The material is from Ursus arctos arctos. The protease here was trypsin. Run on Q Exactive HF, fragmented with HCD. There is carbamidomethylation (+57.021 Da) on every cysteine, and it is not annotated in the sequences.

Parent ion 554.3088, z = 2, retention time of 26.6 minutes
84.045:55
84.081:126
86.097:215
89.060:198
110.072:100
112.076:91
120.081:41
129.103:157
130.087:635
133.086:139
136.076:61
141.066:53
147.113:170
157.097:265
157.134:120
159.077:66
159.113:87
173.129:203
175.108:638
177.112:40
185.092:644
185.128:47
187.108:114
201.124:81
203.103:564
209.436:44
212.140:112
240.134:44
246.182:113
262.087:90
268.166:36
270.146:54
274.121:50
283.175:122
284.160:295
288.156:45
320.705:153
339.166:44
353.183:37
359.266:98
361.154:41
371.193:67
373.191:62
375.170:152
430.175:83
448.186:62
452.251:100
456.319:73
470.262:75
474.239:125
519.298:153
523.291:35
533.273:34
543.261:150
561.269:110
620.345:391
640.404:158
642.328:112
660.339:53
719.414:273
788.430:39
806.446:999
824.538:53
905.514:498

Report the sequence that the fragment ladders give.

At charge 2+, a precursor m/z of 554.3088 gives a neutral mass of 1106.603 Da.

y ions, from the C-terminus, starting at water plus a proton (19.018):
y1 147.113: +128.095 = K
y2 246.182: +99.069 = V
y3 359.266: +113.084 = L/I
y4 519.298: +160.032 = C(+57.02)
y5 620.345: +101.047 = T
y6 719.414: +99.069 = V
y7 806.446: +87.032 = S
y8 905.514: +99.068 = V
Beyond the last y ion, up to the whole peptide (MH+): 202.10 = a gap consistent with A + M, or T + T

Reading, N- to C-terminus: <gap 202.10>VSVTCLVK (unresolved stretches are given as masses). L = Leu or Ile.

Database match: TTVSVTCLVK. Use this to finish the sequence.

Gap 202.10 -> TT (202.095)
Calculated mass 1106.601 Da; observed 1106.603 Da.

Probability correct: 99%
Peak labels: {"y1 +K": 147.113, "y2 +V": 246.182, "y3 +L": 359.266, "y4 +C": 519.298, "y5 +T": 620.345, "y6 +V": 719.414, "y7 +S": 806.446, "y8 +V": 905.514, "b2 +TT": 203.103, "y1-18": 129.103, "y1-17": 130.087, "y7-18": 788.430, "b2-18": 185.092, "b3-18": 284.160, "b4-18": 371.193, "b5-18": 470.262, "a2": 175.108, "int VS-28": 159.113, "int TV-28": 173.129, "int VS": 187.108, "int TV": 201.124, "int TC": 262.087, "int TVS-18": 270.146, "int CL": 274.121, "int TVS": 288.156, "int VTC": 361.154, "int CLV": 373.191, "int TCL": 375.170, "int SVTC": 448.186, "int VTCL": 474.239, "Imm-K-17": 84.081, "Imm-L/I": 86.097}